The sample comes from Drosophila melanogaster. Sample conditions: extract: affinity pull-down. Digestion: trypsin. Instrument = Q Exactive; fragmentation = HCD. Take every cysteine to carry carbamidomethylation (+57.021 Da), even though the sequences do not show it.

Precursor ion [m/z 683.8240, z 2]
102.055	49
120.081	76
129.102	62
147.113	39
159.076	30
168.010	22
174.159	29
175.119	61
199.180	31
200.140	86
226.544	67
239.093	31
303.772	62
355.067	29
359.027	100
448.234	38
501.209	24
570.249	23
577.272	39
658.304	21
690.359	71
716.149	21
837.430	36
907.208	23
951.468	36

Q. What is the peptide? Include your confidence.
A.
- TGEQNFIECIR	firm, 99%

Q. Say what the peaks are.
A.
102.055	E immonium
120.081	F immonium
159.076	b2
175.119	y1
448.234	y3
577.272	y4
690.359	y5
837.430	y6
951.468	y7

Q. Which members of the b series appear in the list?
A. b2.

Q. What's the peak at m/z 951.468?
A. Peak m/z 951.468 -> y7: the last 7 residues (NFIECIR), charge 1+.

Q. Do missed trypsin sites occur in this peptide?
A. Missed sites: 0.